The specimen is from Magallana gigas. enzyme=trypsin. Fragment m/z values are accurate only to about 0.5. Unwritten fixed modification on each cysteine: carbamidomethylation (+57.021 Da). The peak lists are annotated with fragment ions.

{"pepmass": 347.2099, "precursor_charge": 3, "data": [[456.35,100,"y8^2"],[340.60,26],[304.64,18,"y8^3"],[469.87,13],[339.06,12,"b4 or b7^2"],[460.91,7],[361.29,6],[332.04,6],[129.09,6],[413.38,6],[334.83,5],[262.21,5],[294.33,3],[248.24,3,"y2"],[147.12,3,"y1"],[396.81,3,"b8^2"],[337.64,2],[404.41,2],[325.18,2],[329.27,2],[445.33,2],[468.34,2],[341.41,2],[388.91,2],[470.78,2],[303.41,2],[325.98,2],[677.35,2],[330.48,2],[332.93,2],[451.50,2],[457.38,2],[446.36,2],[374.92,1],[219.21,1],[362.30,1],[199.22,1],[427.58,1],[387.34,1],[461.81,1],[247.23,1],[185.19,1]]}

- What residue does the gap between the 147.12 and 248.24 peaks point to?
  Taking the difference yields 101.12, in agreement with threonine (T), residue mass 101.05.

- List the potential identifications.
  GAPIPLKDTK - 0.95

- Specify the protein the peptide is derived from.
  protein disulfide-isomerase (A0A8W8MXV3), residues 408 to 417; number of other genes with the same peptide: 5.

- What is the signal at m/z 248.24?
  The annotation at m/z 248.24 is y2, which stands for the last 2 residues (TK), charge 1+.

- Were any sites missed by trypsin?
  1 missed, following K7.